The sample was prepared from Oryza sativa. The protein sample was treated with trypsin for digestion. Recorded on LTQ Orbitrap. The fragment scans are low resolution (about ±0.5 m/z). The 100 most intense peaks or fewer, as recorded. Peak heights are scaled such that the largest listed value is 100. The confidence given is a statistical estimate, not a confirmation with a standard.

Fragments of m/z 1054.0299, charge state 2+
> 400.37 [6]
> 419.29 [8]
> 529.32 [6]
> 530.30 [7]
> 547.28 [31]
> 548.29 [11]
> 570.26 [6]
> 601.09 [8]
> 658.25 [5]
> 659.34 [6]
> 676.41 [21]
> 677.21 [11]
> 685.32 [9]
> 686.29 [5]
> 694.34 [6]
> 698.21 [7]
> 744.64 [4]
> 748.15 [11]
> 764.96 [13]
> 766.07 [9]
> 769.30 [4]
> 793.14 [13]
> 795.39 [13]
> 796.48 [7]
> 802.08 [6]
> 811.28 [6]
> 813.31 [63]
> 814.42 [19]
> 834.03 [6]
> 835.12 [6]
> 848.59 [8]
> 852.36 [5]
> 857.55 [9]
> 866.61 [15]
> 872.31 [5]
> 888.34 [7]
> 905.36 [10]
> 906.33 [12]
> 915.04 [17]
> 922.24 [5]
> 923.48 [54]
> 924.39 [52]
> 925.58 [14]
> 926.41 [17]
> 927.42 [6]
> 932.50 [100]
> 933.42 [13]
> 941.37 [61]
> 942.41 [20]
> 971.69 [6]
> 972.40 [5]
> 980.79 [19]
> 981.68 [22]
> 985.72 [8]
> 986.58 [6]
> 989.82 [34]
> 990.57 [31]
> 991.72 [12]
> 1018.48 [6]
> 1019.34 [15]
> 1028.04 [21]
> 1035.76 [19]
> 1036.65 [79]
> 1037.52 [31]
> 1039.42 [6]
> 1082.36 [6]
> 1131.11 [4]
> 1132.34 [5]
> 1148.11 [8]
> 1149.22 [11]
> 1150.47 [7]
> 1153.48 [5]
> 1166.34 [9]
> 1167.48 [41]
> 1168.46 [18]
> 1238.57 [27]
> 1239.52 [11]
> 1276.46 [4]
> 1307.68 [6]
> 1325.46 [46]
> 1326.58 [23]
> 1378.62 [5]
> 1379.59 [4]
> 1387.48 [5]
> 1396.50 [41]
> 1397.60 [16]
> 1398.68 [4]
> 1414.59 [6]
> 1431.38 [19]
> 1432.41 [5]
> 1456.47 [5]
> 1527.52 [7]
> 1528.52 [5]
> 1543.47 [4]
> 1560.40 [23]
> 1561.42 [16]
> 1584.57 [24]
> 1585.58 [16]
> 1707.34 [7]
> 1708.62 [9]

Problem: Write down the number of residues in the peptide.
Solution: The peptide has 18 residues.

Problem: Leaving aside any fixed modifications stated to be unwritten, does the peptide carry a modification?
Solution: No modifications to list.

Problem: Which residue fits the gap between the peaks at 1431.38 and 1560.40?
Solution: The distance between the peaks is 129.02, which fits the residue mass of glutamate (E), 129.04.

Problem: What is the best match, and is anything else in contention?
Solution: FNNFGMASALIQHEFRPK (0.99)

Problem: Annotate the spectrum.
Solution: 932.50 is b_16++; 813.31 is y_6; 941.37 is y_7; 923.48 is y_16++; 1325.46 is y_11; 1167.48 is y_9; 1396.50 is y_12; 547.28 is y_4; 1238.57 is y_10; 1584.57 is y_14; 1326.58 is y_11 isotope; 1560.40 is b_14; 676.41 is y_5; 942.41 is y_7 isotope; 814.42 is y_6 isotope; 1431.38 is b_13; 980.79 is b_17++ or y_17++; 1168.46 is y_9 isotope; 1585.58 is y_14 isotope; 1561.42 is b_14 isotope; 1397.60 is y_12 isotope; 866.61 is y_15++; 793.14 is y_14++; 795.39 is y_6-H2O; 1239.52 is y_10 isotope; 548.29 is y_4 isotope; 677.21 is y_5 isotope; 1166.34 is b_11; 796.48 is y_6-H2O isotope; 1150.47 is y_9-NH3; 1527.52 is y_13; 1307.68 is y_11-H2O; 1414.59 is b_13-NH3; 922.24 is b_9-H2O; 1528.52 is y_13 isotope; 1432.41 is b_13 isotope; 658.25 is y_5-H2O; 852.36 is b_8-NH3; 1378.62 is y_12-H2O; 1276.46 is b_12-H2O; 1543.47 is b_14-NH3